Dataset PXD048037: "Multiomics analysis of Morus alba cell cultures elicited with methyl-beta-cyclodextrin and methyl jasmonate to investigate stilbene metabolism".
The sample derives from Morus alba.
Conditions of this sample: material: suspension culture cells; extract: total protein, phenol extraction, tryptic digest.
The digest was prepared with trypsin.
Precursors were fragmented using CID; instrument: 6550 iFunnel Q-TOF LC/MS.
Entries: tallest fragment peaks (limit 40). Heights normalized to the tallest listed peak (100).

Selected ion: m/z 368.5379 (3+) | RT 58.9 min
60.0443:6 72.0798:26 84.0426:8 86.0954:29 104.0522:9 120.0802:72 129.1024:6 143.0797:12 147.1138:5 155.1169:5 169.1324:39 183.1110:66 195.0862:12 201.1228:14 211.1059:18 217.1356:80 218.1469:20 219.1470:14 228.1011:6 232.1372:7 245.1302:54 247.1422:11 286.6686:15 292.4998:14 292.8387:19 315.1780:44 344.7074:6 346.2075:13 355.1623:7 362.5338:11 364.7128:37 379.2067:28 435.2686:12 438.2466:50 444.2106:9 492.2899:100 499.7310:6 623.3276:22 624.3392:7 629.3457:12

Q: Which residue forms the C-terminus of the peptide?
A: It is arginine (R).

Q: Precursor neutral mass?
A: 1102.592 Da [(m/z − 1.00728) × 3].

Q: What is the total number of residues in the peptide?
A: The peptide is 9 residues long.

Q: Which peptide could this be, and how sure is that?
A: EVFVGHFLR
Certainty: very high, 99%

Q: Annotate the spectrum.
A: 72.0798 (immonium V) | 84.0426 (immonium E-H2O) | 86.0954 (immonium L/I) | 120.0802 (immonium F) | 201.1228 (a2) | 211.1059 (b2-H2O) | 286.6686 (y4++) | 292.4998 (y7+++) | 315.1780 (y5++) | 362.5338 (p-H2O+++) | 364.7128 (y6++) | 435.2686 (y3) | 438.2466 (y7++) | 629.3457 (y5)